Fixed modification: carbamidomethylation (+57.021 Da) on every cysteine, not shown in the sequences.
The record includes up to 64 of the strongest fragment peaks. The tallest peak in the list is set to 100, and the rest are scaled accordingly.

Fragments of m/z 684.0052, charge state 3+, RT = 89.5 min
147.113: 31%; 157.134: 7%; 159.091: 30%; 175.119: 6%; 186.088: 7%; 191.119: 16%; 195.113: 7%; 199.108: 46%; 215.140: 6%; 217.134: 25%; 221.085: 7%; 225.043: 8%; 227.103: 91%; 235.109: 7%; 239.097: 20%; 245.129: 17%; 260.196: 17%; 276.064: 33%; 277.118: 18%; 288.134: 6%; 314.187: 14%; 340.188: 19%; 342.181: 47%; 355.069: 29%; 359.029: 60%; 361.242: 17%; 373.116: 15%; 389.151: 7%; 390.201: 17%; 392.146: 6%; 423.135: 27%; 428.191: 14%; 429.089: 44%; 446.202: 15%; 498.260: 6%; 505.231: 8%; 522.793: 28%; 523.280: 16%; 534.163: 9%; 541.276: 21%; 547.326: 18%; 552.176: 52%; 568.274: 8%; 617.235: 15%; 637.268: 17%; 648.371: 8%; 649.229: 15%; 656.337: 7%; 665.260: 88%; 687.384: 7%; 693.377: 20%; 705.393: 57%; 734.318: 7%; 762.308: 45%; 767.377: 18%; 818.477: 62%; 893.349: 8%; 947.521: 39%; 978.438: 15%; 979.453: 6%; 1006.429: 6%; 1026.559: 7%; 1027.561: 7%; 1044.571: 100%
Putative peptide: CDFELPPFPEIGTWTIK (prob. 99%)
Calculated mass: 2048.9918 Da | Share of listed intensity explained: 74% | Cleavages seen: 14 of 16 | Neutral mass: 2048.994 Da
Matched peaks:
147.11	y1
159.09	imm W
195.11	int PP
199.11	int PE-CO
215.14	int TI
217.13	int PF-CO
227.10	int PE
245.13	int PF
260.20	y2
276.06	b2
277.12	int FE
288.13	int TW
340.19	int ELP
342.18	int PPF
361.24	y3
390.20	int FEL
392.15	int DFE
423.14	b3
446.20	int GTWT
505.23	int DFEL
522.79	y9++
534.16	b4-H2O
547.33	y4
552.18	b4
568.27	int PPFPE
637.27	a5
648.37	y5
665.26	b5
687.38	y6-H2O
693.38	y12++
705.39	y6
734.32	a6
762.31	b6
818.48	y7
947.52	y8
978.44	a8
1006.43	b8
1026.56	y9-H2O
1027.56	y9-H2O iso1
1044.57	y9

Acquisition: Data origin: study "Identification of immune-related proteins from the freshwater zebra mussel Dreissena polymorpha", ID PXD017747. The sample comes from Dreissena polymorpha. Enzyme used for proteolysis: trypsin. Instrument of acquisition: Q Exactive HF.